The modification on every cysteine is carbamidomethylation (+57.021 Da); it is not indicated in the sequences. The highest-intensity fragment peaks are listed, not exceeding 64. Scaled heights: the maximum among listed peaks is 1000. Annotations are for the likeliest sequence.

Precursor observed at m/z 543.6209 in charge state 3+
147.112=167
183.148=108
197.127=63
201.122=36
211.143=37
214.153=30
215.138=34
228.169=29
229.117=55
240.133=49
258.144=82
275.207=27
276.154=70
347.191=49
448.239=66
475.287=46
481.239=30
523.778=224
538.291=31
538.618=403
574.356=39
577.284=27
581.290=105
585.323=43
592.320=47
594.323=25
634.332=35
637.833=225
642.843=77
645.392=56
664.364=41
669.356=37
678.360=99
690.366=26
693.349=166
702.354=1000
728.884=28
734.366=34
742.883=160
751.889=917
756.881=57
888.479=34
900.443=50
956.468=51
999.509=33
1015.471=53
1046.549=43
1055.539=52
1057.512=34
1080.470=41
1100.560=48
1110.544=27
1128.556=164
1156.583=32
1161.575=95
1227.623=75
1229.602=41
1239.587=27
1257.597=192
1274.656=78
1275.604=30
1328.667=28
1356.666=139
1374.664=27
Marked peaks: 147.112 y1 | 275.207 y2 | 475.287 y4 | 574.356 y5 | 645.392 y6 | 888.479 y8 | 999.509 y9-18 | 481.239 b4-18 | 594.323 b5-18 | 214.153 a2
Top hit: QIEQLENEAVAEKK 0.90
Chemical formula: C69H117N19O26; Mass error: -0.5 ppm; Intensity explained: 8%; Cleavages seen: 6 of 13; Organism: Saccharomyces cerevisiae; Residues whose order the peaks leave open: Q1-E6, N7-E8, A11-E12

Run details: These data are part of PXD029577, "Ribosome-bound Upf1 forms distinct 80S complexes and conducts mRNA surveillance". The biological material was derived from Saccharomyces cerevisiae. Sample details: method: Orbitrap Fusion Lumos, C-terminal FLAG tag dataset. The proteins had been digested by trypsin.